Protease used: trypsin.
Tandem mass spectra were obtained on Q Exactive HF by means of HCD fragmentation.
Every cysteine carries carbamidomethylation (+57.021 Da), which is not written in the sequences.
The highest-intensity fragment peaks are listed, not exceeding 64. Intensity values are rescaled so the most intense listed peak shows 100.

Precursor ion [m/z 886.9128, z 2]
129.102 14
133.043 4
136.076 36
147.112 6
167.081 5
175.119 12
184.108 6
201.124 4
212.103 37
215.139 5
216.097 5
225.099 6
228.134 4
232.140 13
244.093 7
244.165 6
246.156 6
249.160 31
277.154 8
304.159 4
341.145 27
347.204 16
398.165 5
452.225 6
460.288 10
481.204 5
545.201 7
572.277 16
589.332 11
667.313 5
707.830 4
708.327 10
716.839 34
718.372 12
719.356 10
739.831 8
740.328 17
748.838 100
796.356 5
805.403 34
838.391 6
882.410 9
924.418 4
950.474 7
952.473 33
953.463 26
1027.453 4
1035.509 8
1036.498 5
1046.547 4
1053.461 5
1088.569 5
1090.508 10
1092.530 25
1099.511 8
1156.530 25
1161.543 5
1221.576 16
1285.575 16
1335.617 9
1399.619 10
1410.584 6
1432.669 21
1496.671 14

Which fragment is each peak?
175.119  y1
246.156  y2
347.204  y3
460.288  y4
589.332  y5
718.372  y6
805.403  y7
952.473  y8
1099.511  y9
1156.530  y10
1285.575  y11
1399.619  y12
1496.671  y13
748.838  y13(2+)
277.154  b2
1035.509  y9-CH4SO
1092.530  y10-CH4SO
1221.576  y11-CH4SO
1335.617  y12-CH4SO
1432.669  y13-CH4SO
716.839  y13-CH4SO(2+)
739.831  y13-H2O(2+)
740.328  y13-NH3(2+)
249.160  a2
184.108  internal-PN-CO
212.103  internal-PN
215.139  internal-IT
216.097  internal-NE-CO
244.093  internal-NE
341.145  internal-PNE
398.165  internal-PNEG
545.201  internal-PNEGM[Oxidation]
136.076  immonium Y

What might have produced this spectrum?
YLPNEGM[Oxidation]FSEEITAR
Posterior probability: 99%

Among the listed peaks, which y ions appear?
y1, y2, y3, y4, y5, y6, y7, y8, y9, y10, y11, y12 and y13.

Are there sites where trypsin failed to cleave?
None.

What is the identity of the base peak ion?
That peak, m/z 748.838, is y13(2+): the last 13 residues (PNEGMFSEEITAR), charge 2+.